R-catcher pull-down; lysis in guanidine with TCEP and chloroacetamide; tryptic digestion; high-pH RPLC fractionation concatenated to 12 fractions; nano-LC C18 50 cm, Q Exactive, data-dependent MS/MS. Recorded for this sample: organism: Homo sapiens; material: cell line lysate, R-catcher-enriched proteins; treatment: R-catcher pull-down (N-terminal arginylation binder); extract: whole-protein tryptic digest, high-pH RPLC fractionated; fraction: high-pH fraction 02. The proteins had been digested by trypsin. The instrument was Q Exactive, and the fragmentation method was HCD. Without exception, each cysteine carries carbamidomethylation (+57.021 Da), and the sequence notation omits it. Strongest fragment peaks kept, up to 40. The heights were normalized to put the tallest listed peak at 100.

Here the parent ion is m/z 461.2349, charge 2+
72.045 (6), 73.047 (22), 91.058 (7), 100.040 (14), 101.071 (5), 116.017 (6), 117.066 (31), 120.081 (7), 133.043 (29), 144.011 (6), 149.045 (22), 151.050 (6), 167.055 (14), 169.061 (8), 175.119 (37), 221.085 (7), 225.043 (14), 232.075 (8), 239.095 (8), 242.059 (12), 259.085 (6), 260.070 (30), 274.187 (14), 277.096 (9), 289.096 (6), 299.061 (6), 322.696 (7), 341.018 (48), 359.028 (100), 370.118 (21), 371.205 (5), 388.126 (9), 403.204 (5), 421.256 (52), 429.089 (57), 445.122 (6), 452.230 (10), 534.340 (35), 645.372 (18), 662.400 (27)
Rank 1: [+27.9949]-ACQIFVR (confidence 90%)
Chemical formula: C40H64N12O11S | Error: +1.5 ppm | Intensity explained: 47% | Bond coverage: 6 of 6 | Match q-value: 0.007
Ion assignments: a1 (72.05) | b1 (100.04) | imm. Q (101.07) | imm. F (120.08) | imm. C(cam) (133.04) | y1 (175.12) | a2 (232.08) | b2-H2O (242.06) | b2 (260.07) | y2 (274.19) | int. CQ (289.10) | b3-H2O (370.12) | b3 (388.13) | y6-NH3 2+ (403.20) | y3 (421.26) | parent-H2O 2+ (452.23) | y4 (534.34) | y5-NH3 (645.37) | y5 (662.40)